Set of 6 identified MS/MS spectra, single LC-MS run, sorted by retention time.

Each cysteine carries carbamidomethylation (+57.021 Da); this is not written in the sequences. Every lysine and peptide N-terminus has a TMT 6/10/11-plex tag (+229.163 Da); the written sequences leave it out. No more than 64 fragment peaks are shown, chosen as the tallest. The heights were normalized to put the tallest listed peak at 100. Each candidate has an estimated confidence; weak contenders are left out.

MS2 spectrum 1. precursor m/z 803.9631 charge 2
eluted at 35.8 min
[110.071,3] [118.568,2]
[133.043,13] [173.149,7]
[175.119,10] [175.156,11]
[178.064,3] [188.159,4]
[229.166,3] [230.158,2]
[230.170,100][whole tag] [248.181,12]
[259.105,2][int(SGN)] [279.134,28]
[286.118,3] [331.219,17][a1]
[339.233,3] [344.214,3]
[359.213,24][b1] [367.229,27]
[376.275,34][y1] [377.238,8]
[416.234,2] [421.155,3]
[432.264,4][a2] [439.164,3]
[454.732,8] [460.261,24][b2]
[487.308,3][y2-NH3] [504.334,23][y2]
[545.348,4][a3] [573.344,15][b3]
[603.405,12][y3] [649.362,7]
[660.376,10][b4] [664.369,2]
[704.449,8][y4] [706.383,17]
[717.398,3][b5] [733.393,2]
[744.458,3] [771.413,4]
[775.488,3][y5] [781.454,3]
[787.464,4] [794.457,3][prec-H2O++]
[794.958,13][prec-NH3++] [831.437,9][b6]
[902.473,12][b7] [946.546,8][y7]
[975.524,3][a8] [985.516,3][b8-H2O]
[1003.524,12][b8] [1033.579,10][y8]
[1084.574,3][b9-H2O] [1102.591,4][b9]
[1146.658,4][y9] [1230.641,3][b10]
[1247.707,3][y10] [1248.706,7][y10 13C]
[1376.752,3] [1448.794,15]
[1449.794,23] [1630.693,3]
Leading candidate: ETLSGNATVQK as its M+1 isotope (very high)
Modifications: only the fixed ones | Formula: C63[13C]8H122N16[15N]2O23 | Matched intensity: 61% | Protein match: Actin filament-associated protein 1-like 2 (AFAP1L2, A0A669BRR5) | Location: 211-221 | Organism: Oreochromis niloticus

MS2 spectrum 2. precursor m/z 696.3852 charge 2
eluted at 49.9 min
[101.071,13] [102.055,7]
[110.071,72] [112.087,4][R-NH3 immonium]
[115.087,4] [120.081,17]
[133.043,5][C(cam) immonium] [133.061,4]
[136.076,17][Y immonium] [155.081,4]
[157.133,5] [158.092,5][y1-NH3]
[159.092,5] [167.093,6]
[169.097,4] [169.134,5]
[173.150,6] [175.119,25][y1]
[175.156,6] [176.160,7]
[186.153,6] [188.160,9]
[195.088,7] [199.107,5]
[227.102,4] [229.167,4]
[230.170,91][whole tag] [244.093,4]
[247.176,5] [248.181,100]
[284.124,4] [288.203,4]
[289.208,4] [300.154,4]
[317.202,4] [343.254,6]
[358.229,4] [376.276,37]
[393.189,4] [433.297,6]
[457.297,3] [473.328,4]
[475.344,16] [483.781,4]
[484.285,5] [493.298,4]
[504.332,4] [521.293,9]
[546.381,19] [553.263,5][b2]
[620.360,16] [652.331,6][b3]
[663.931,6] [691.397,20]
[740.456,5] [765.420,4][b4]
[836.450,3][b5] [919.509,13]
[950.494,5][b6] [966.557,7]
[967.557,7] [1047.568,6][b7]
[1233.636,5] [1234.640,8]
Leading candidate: YCVIANPVAR (high)
Modifications: only the fixed ones | Formula: C59[13C]4H103N16[15N]O16S | Matched intensity: 25% | Protein match: Major vault protein (MVP, A0A669CF57) | Location: 71-80 | Organism: Oreochromis niloticus

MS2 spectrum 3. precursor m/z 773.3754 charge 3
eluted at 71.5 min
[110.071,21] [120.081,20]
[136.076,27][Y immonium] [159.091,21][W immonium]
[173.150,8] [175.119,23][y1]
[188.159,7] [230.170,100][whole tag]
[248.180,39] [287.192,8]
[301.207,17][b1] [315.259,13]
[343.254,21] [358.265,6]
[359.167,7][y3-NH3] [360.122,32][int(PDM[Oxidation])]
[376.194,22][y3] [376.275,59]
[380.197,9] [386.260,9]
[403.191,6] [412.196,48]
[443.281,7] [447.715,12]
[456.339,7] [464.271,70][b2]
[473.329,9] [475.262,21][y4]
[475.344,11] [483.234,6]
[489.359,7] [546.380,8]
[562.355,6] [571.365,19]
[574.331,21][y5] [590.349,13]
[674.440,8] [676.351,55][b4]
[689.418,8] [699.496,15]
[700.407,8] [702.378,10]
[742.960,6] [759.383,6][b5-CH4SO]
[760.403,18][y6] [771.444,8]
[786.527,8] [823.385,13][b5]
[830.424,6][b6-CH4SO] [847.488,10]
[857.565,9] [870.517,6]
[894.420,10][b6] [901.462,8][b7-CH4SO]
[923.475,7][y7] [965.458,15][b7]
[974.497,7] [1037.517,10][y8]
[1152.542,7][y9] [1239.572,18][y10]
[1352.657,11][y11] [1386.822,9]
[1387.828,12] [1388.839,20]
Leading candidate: AYPDM[Oxidation]AALSDNYWVVSNR as its M+1 isotope (very high)
Modifications: oxidation on M5 | Formula: C100[13C]4H154N25[15N]O32S | Matched intensity: 51% | Protein match: Tripeptidyl-peptidase 1 (TPP1, A0A669D741) | Location: 448-465 | Organism: Oreochromis niloticus

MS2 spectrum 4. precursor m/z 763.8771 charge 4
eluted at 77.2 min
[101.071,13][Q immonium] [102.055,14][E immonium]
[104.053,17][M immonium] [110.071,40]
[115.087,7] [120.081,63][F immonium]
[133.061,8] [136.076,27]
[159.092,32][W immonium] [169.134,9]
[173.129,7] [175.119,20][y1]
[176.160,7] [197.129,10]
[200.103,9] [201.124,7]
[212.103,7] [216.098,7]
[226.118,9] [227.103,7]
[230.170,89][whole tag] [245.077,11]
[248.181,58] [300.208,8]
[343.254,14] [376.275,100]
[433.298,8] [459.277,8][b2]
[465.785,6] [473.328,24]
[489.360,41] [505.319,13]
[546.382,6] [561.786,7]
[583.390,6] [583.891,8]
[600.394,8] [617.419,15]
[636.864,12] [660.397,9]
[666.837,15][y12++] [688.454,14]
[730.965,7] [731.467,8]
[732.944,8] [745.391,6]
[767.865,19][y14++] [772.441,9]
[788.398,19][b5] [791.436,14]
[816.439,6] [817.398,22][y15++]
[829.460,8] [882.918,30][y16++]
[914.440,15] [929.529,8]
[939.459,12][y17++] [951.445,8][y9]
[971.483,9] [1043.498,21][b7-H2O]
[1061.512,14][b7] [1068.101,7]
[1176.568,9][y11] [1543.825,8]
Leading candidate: TQVDDWSLLMVSDRPQPSSEFTAGR as its M+1 isotope (high)
Modifications: only the fixed ones | Formula: C129[13C]4H208N35[15N]O44S | Matched intensity: 40% | Protein match: Protein 4.1 (LOC100702839, A0A669D0K5) | Location: 878-902 | Organism: Oreochromis niloticus

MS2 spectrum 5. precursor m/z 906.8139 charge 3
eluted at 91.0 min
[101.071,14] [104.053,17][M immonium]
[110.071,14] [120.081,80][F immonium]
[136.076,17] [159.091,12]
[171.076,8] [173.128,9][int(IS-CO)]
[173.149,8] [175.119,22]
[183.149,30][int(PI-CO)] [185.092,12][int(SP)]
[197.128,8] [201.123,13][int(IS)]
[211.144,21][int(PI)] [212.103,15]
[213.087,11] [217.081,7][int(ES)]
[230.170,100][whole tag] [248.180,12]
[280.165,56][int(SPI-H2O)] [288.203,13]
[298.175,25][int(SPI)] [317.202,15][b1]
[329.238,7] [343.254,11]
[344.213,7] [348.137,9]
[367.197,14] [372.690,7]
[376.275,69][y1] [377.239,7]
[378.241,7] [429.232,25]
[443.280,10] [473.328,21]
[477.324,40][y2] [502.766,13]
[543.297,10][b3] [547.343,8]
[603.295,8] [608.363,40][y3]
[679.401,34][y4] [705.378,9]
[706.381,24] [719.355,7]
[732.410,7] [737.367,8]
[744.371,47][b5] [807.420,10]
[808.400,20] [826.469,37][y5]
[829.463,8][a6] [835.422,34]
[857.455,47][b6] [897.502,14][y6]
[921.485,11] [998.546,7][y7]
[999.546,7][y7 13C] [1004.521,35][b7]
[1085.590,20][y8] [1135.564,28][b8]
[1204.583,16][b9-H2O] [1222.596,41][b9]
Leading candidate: SPESNIFMSPISISTAFAMTK as its M+1 isotope (very high)
Modifications: only the fixed ones | Formula: C116[13C]8H199N25[15N]2O36S2 | Matched intensity: 67% | Protein match: Antithrombin-III (SERPINC1, I3JLQ7) | Location: 126-146 | Organism: Oreochromis niloticus

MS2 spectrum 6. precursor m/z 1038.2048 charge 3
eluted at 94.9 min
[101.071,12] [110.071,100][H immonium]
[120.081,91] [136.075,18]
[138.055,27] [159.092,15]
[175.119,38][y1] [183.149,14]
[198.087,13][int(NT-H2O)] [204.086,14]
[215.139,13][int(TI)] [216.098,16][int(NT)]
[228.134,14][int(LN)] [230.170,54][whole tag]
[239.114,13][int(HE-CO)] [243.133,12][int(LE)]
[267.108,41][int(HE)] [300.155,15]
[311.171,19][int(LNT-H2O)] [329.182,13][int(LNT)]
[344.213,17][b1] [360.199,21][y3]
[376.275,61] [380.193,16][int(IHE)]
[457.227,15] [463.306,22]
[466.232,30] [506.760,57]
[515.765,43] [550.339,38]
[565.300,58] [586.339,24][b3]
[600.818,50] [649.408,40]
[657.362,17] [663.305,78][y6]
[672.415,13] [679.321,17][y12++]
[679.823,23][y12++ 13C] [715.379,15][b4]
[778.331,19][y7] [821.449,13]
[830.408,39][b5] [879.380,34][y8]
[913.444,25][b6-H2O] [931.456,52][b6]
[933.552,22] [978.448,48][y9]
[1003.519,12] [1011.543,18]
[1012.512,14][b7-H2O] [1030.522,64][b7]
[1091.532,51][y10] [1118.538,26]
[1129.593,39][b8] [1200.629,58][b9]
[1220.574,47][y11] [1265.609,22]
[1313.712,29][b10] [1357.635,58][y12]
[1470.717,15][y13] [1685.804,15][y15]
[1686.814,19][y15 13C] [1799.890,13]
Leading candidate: NLEEDTVVAILNTIHEIVTDSSENAR as its M+1 isotope (very high)
Modifications: only the fixed ones | Formula: C129[13C]4H220N35[15N]O49 | Matched intensity: 60% | Protein match: ARVCF delta catenin family member b (ARVCF, A0A669E5B1) | Location: 809-834 | Organism: Oreochromis niloticus

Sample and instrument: Sample source (organism): Oreochromis niloticus niloticus. Recorded for this sample: fraction: 10. Proteolysis was carried out with trypsin. Tandem mass spectra were obtained on Q Exactive by means of HCD fragmentation.